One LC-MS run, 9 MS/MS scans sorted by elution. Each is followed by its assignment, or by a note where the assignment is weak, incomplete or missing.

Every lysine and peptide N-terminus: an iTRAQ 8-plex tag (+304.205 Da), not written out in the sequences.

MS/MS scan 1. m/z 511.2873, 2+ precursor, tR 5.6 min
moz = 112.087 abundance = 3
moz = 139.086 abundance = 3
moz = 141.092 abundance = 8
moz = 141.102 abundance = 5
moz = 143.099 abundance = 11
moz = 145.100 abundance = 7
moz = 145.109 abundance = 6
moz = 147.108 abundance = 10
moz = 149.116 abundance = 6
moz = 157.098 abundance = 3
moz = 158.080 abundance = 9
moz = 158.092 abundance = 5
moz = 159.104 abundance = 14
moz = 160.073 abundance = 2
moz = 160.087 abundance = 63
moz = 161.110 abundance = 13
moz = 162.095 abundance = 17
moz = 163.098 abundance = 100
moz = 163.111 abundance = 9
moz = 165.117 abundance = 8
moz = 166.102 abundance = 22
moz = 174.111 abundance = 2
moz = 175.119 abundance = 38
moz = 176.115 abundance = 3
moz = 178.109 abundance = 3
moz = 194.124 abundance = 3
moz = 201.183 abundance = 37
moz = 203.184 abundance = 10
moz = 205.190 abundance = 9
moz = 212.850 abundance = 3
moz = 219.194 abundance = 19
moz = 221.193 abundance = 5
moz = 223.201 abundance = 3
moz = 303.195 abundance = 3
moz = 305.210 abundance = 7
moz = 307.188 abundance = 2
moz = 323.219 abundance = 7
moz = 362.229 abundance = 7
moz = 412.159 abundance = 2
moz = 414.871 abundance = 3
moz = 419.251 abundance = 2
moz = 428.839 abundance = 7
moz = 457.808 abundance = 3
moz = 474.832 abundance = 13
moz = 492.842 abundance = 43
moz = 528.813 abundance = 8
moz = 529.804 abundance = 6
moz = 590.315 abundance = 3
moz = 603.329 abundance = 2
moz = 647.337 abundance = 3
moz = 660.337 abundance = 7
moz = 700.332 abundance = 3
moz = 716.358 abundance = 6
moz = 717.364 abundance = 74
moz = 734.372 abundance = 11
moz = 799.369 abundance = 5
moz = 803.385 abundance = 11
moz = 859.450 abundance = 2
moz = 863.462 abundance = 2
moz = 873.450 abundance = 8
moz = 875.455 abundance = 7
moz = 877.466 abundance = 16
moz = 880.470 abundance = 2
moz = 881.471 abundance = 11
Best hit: GGGGGGSIR, uncertain, 60%; else GGGGGGSLR, outside chance, 30%
The sequence fits with Ile and with Leu.
Identified fragments for the first candidate:
175.119  y1
603.329  y7
660.337  y8
362.229  b1
419.251  b2
590.315  b5
647.337  b6
734.372  b7
158.092  y1-NH3
716.358  b7-H2O
112.087  R-NH3 immonium
305.210  tag ion

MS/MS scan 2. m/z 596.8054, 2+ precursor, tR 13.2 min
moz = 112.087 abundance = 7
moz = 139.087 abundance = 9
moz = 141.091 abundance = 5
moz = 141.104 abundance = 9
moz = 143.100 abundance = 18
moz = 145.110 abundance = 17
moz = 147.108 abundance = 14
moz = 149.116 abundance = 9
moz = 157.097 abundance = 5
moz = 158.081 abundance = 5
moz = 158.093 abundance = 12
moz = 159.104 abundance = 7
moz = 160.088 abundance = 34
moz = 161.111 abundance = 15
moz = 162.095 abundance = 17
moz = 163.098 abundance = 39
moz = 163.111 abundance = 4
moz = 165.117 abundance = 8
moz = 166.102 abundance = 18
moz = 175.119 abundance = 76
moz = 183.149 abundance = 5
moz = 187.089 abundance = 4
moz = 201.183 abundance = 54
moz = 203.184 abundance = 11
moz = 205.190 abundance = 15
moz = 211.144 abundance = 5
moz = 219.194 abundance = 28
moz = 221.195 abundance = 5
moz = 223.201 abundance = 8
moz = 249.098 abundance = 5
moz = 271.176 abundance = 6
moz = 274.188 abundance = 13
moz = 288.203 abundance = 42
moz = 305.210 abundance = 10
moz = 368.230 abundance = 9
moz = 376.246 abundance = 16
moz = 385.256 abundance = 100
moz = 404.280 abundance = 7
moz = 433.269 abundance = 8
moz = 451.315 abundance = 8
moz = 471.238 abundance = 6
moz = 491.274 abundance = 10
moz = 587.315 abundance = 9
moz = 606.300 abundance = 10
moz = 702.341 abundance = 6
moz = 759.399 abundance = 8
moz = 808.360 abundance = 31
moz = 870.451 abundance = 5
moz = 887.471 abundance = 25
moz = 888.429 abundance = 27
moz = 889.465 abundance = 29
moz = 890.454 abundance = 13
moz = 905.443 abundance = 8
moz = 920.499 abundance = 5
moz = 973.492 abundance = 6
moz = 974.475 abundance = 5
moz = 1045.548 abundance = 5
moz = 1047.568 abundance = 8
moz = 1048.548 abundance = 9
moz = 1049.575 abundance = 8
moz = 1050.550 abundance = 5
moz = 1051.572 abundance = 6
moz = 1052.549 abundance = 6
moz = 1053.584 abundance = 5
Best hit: ADDSDPLR, secure, 99%
Mods: only the fixed ones
Monoisotopic mass: 1191.6038 Da
Precursor mass error: -6.4 ppm
Bond coverage: 6 of 7
Identified fragments:
175.119  y1
288.203  y2
385.256  y3
587.315  y5
702.341  y6
376.246  b1
491.274  b2
606.300  b3
808.360  b5
158.093  y1-NH3
271.176  y2-NH3
368.230  y3-NH3
112.087  R-NH3 immonium
305.210  tag ion

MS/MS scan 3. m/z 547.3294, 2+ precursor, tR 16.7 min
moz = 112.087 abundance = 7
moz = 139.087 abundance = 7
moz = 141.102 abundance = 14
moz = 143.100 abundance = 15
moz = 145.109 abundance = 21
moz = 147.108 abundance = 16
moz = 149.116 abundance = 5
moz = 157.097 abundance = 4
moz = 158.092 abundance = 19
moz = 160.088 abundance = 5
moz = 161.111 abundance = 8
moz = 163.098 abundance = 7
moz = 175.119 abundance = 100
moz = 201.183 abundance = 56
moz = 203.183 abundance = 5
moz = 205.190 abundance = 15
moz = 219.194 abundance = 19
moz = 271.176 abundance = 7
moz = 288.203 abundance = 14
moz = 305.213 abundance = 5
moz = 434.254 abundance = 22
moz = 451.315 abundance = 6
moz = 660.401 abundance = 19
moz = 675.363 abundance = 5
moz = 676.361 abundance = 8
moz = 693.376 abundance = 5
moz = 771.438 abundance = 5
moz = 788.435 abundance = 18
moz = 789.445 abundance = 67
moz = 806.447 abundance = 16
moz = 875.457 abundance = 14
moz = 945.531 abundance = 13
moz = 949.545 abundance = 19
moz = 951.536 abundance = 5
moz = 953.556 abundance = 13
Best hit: EATSLIR, probable, 95%
Mods: only the fixed ones
Monoisotopic mass: 1092.6446 Da
Precursor mass error: -0.3 ppm
Bond coverage: 4 of 6
Identified fragments:
175.119  y1
288.203  y2
660.401  y6
434.254  b1
693.376  b4
806.447  b5
158.092  y1-NH3
271.176  y2-NH3
675.363  b4-H2O
788.435  b5-H2O
112.087  R-NH3 immonium
305.213  tag ion

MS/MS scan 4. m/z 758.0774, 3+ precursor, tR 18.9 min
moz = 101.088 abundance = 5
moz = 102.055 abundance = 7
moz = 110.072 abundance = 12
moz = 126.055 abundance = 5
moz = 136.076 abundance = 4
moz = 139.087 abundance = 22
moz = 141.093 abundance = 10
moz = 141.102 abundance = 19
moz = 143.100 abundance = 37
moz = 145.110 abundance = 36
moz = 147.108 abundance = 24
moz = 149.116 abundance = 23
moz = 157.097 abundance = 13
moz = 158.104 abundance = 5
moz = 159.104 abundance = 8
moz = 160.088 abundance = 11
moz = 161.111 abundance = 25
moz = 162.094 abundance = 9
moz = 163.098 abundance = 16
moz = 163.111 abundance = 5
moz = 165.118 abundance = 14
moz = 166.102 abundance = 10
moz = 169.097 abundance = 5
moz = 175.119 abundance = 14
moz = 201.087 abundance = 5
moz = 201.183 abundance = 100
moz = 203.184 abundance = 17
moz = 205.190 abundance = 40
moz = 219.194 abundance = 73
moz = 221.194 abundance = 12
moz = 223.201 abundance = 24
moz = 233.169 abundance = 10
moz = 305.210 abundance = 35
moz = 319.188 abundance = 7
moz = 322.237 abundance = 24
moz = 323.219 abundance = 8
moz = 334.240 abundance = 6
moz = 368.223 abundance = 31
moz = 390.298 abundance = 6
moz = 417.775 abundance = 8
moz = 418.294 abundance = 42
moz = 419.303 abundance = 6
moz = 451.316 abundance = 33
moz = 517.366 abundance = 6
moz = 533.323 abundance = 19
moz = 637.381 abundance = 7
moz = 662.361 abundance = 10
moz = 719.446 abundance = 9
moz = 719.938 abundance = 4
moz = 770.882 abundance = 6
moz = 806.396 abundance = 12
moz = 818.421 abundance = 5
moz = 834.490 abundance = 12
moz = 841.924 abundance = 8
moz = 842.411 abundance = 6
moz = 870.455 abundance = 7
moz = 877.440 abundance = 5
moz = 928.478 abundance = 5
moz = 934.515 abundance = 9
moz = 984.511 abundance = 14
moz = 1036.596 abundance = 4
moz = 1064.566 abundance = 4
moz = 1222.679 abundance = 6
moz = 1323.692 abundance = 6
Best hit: IDESSLTGESDQVRK, probable, 90%
Mods: only the fixed ones
Monoisotopic mass: 2271.2168 Da
Precursor mass error: -2.8 ppm
Bond coverage: 8 of 14
Identified fragments:
451.316  y1
417.775  y4²⁺
1036.596  y6
1222.679  y8
1323.692  y9
870.455  y13²⁺
418.294  b1
533.323  b2
662.361  b3
818.421  b5-H2O
390.298  a1
102.055  E immonium
305.210  tag ion

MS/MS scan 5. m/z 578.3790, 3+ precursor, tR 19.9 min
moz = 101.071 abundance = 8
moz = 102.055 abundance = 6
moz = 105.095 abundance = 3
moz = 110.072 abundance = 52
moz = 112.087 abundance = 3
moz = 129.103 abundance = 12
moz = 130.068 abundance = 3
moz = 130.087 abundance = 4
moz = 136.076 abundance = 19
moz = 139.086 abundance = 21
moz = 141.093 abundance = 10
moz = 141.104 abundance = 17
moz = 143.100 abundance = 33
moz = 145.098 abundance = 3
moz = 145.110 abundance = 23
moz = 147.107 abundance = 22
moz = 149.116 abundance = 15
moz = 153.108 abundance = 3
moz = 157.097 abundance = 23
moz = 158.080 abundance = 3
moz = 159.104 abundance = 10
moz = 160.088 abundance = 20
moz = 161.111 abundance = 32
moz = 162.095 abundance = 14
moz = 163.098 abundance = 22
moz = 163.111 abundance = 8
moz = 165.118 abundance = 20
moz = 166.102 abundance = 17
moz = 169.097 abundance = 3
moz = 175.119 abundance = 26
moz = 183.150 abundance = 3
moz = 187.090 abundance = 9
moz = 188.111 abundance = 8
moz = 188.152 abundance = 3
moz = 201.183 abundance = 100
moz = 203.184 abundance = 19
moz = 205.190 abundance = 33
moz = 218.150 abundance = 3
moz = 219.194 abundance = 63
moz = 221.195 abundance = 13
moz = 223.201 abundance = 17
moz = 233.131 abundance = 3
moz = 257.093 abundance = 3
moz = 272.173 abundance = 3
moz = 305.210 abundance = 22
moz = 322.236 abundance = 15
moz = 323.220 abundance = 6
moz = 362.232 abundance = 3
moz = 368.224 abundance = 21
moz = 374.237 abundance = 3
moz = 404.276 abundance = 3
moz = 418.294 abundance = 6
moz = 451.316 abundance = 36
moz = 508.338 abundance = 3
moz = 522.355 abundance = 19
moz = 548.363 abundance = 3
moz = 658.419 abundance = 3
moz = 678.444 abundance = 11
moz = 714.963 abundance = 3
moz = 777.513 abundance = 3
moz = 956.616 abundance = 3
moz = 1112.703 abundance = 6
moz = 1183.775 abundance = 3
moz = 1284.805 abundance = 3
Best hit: TLRPALVGVAK, probable, 90%
Mods: only the fixed ones
Monoisotopic mass: 1732.1184 Da
Precursor mass error: -1.9 ppm
Bond coverage: 5 of 10
Identified fragments:
451.316  y1
522.355  y2
678.444  y4
777.513  y5
956.616  b6
1112.703  b8
658.419  b3-NH3
112.087  R-NH3 immonium
305.210  tag ion

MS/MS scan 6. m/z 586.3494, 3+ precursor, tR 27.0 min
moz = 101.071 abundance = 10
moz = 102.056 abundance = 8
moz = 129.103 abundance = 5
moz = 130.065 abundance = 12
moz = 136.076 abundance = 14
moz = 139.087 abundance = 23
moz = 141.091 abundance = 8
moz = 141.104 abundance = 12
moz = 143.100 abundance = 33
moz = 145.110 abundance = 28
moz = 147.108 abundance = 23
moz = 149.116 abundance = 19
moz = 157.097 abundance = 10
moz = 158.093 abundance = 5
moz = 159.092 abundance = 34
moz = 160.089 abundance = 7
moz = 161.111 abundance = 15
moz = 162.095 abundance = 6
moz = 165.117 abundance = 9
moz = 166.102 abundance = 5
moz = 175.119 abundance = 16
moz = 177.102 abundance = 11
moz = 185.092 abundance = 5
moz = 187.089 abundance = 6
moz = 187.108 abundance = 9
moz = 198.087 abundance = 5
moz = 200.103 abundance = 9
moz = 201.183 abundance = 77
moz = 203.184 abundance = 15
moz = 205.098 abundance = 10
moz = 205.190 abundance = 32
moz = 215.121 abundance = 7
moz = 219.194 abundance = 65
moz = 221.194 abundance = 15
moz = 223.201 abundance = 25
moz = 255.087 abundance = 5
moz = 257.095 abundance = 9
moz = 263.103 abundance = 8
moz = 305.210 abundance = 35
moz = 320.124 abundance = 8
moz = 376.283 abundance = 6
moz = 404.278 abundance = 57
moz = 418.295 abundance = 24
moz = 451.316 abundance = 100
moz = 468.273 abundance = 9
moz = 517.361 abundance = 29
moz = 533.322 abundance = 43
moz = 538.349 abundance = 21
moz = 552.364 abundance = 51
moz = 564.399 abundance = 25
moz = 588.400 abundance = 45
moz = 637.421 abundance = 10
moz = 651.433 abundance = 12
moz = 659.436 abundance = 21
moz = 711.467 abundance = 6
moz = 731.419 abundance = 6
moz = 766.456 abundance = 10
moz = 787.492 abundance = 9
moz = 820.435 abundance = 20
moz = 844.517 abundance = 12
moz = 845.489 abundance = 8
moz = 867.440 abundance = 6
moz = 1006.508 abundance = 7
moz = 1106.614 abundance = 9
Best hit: VLAAQGFDVTK, secure, 99%
Mods: only the fixed ones
Monoisotopic mass: 1756.0344 Da
Precursor mass error: -4.6 ppm
Bond coverage: 10 of 10
Identified fragments:
451.316  y1
552.364  y2
651.433  y3
766.456  y4
404.278  b1
517.361  b2
588.400  b3
659.436  b4
787.492  b5
844.517  b6
1106.614  b8
376.283  a1
320.124  GFD internal
101.071  Q immonium
305.210  tag ion

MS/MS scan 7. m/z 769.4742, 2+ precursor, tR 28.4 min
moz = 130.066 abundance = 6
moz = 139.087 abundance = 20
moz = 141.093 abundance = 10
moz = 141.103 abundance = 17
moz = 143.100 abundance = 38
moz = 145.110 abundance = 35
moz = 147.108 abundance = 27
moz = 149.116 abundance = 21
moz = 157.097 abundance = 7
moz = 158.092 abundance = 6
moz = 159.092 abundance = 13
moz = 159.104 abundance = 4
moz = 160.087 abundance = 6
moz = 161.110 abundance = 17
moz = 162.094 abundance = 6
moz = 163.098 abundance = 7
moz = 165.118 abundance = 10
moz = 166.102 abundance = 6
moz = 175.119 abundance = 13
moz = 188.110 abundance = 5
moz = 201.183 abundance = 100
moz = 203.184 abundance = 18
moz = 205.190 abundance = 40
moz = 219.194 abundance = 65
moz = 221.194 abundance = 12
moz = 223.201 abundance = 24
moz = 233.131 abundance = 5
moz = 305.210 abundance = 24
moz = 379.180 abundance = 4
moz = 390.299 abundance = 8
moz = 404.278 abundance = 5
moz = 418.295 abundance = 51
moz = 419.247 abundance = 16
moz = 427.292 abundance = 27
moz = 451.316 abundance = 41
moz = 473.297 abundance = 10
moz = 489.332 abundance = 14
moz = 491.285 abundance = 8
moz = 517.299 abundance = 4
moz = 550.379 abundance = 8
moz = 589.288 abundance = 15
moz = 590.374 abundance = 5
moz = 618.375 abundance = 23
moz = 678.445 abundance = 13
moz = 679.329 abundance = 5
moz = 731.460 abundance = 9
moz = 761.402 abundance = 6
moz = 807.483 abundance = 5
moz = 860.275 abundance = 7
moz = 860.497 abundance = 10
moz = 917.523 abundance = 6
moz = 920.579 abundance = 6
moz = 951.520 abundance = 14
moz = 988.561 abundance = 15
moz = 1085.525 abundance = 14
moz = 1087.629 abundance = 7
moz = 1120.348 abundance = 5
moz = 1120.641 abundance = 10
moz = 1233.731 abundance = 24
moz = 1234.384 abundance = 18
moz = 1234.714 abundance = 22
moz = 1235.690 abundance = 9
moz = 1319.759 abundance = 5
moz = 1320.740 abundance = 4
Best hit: LAELEGAVK, secure, 99%
Mods: only the fixed ones
Monoisotopic mass: 1536.9337 Da
Precursor mass error: +0.1 ppm
Bond coverage: 8 of 8
Identified fragments:
451.316  y1
550.379  y2
678.445  y4
807.483  y5
920.579  y6
1120.641  y8
418.295  b1
489.332  b2
618.375  b3
731.460  b4
860.497  b5
917.523  b6
988.561  b7
1087.629  b8
390.299  a1
590.374  a3
305.210  tag ion

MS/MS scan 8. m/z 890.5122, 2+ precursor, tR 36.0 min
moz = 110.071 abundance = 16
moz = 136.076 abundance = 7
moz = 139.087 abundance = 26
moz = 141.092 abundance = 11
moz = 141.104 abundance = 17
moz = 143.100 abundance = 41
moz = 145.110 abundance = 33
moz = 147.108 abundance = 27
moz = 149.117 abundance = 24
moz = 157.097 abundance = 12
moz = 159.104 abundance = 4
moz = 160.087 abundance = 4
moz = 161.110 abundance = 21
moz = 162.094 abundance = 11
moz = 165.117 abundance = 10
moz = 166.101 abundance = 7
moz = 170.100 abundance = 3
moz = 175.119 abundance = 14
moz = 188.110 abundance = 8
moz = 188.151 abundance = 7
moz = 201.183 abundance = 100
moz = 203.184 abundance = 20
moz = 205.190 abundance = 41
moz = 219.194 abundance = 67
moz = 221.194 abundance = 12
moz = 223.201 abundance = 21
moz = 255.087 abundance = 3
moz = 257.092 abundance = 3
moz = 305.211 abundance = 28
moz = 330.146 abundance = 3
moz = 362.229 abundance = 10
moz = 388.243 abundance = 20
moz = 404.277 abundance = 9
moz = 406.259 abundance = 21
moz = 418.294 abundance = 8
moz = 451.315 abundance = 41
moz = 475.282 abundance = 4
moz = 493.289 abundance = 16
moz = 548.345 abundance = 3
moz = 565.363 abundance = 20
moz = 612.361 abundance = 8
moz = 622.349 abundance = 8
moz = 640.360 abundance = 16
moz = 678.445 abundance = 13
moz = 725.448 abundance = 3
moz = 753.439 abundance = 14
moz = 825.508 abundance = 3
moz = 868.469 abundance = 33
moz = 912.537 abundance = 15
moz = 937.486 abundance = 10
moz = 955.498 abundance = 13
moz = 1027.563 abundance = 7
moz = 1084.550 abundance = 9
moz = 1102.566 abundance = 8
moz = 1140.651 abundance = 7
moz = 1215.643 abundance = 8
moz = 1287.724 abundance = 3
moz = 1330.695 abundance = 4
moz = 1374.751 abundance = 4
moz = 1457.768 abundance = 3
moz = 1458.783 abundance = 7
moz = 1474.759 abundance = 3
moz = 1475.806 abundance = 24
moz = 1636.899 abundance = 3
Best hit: TSFLDSFLNK, secure, 99%
Mods: only the fixed ones
Monoisotopic mass: 1779.0028 Da
Precursor mass error: +4.0 ppm
Bond coverage: 9 of 9
Identified fragments:
451.315  y1
565.363  y2
678.445  y3
825.508  y4
912.537  y5
1027.563  y6
1140.651  y7
1287.724  y8
1374.751  y9
406.259  b1
493.289  b2
640.360  b3
753.439  b4
868.469  b5
955.498  b6
1102.566  b7
1215.643  b8
475.282  b2-H2O
622.349  b3-H2O
937.486  b6-H2O
1084.550  b7-H2O
612.361  a3
725.448  a4
305.211  tag ion

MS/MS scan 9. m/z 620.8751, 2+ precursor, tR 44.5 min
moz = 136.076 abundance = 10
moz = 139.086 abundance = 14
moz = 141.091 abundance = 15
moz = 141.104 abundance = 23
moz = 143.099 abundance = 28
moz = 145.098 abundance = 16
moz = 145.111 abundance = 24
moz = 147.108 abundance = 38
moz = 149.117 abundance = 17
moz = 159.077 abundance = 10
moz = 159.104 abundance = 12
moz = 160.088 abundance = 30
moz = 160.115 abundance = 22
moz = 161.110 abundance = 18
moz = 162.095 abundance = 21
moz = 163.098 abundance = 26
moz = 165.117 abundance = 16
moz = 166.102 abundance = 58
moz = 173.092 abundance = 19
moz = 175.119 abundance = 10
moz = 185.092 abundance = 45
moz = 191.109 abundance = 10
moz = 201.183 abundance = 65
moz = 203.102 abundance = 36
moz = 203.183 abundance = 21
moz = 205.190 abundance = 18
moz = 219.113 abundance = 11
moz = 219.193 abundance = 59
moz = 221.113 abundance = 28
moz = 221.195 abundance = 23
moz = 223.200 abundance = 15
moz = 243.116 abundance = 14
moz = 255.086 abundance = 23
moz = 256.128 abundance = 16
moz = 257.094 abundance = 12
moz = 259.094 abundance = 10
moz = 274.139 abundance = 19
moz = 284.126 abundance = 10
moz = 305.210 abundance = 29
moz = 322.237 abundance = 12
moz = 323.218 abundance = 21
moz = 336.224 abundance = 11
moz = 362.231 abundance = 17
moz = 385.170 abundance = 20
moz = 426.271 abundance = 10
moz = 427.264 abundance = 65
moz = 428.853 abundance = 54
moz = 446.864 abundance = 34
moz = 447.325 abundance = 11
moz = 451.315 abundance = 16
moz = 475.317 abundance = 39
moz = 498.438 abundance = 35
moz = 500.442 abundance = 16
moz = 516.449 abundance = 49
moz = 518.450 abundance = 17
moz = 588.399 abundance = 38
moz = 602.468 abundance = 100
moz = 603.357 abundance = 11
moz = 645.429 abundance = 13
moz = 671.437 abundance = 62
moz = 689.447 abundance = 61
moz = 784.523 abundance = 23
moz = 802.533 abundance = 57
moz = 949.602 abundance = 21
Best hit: GLLTLFATT, secure, 99%
Mods: only the fixed ones
Monoisotopic mass: 1239.7381 Da
Precursor mass error: -2.0 ppm
Bond coverage: 7 of 8
Identified fragments:
221.113  y2
362.231  b1
475.317  b2
588.399  b3
689.447  b4
802.533  b5
949.602  b6
203.102  y2-H2O
274.139  y3-H2O
671.437  b4-H2O
784.523  b5-H2O
447.325  a2
305.210  tag ion

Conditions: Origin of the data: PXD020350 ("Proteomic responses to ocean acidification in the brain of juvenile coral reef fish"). Taxonomy: Acanthochromis polyacanthus. The study examines how elevated CO2 (short-term, long-term developmental and inter-generational exposure) affects the brain proteome of 5-week-old juvenile spiny damselfish whose parents were either behaviourally sensitive or tolerant to elevated CO2. Pools of three brains per treatment and parental phenotype were labelled with iTRAQ 8-plex, giving two experiments (two family lines) each mixing four CO2 treatments for two parental phenotypes. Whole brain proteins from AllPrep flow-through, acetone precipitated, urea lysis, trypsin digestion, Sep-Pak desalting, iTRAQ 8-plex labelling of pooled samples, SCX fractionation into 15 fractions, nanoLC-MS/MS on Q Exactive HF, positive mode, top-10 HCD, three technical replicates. Sample details: material: whole brain; time: juvenile, 5 weeks old; extract: protein, tryptic peptides, SCX fractionated; mixed channels: control and elevated CO2 (short-term, long-term, inter-generational) for sensitive and tolerant parental phenotypes. Digested with trypsin. Which instrument? Q Exactive HF.